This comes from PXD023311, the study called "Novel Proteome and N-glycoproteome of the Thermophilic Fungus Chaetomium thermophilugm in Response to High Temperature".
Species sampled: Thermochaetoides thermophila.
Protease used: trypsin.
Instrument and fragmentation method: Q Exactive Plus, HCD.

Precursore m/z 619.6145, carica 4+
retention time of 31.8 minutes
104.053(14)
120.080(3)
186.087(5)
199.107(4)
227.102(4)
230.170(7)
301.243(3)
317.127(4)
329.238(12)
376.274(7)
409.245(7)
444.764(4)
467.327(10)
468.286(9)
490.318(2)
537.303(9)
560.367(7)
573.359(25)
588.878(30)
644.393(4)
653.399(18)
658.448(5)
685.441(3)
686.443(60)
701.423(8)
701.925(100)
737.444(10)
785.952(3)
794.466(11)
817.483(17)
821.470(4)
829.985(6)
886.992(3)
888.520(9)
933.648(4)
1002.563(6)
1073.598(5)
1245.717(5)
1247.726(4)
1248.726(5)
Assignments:
104.053 → M immonium
120.080 → F immonium
186.087 → int AN
199.107 → int PE-28
227.102 → int PE
230.170 → cleaved tag
301.243 → a1
317.127 → int MAN
329.238 → b1
376.274 → y1
467.327 → y4^2
468.286 → y8^3
560.367 → y5^2
573.359 → b3
588.878 → y6^2
644.393 → y7-18^2
653.399 → y7^2
658.448 → a4
686.443 → b4
701.925 → y8^2
737.444 → y9^2
785.952 → y10-17^2
794.466 → y10^2
817.483 → b5
821.470 → y11-17^2
829.985 → y11^2
886.992 → y12-17^2
888.520 → b6
933.648 → y4
1002.563 → b7
1073.598 → b8
Matches:
  [TMT6plex]-VPFIMANAPEGWSLK[TMT6plex]K[TMT6plex] (0.99)
PTMs: a TMT 6/10/11-plex tag on the N-terminus, a TMT 6/10/11-plex tag on K15 and a TMT 6/10/11-plex tag on K16
Calculated mass: 2474.4328 Da
Share of listed intensity explained: 90%
Bonds covered: 12 of 15
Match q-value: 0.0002
Measured neutral mass: 2474.429 Da
Order not shown by the fragments: P2-F3, S13-K15